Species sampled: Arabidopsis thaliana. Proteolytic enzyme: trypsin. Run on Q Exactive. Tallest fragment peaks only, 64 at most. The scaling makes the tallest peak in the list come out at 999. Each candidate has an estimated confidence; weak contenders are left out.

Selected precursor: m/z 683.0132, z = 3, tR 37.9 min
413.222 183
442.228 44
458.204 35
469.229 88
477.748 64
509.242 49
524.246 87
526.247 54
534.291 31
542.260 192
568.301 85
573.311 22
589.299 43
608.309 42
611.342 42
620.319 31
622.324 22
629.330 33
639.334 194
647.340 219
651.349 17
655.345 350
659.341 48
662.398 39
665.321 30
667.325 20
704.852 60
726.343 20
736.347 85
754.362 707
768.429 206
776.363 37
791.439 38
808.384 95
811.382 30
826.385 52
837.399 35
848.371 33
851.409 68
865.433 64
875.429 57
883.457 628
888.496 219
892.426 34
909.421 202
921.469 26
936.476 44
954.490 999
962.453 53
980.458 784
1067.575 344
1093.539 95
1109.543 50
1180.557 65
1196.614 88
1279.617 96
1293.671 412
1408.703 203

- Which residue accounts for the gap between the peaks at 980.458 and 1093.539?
  The two peaks differ by 113.081; this matches leucine or isoleucine (L/I), residue mass 113.084.

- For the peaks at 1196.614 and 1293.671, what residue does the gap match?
  A residue mass of 97.053, that of proline (P), matches the observed gap of 97.057.

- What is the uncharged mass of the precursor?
  By the relation M = (m/z − 1.00728) × 3, M is 2046.018 Da.

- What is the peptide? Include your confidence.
  APLEEVDPEIADIIEHEK (secure, 99%)

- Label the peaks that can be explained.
  413.222: y3
442.228: y7^2
469.229: y8-NH3^2
477.748: y8^2
524.246: y4-H2O
534.291: y9^2
542.260: y4
568.301: internal PLEEV
611.342: a6
639.334: b6
647.340: y11^2
655.345: y5
704.852: y12^2
736.347: b7-H2O
754.362: b7
768.429: y6
851.409: b8
865.433: y7-H2O
883.457: y7
936.476: y8-H2O
954.490: y8
962.453: b9-H2O
980.458: b9
1067.575: y9
1093.539: b10
1196.614: y10
1279.617: b12
1293.671: y11
1408.703: y12

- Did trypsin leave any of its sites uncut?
  It has none.

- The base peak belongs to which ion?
  The peak at m/z 954.490 is y8: the last 8 residues (ADIIEHEK), charge 1+.

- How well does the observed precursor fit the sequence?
  The theoretical m/z is 683.0125, which gives an error of +1.0 ppm.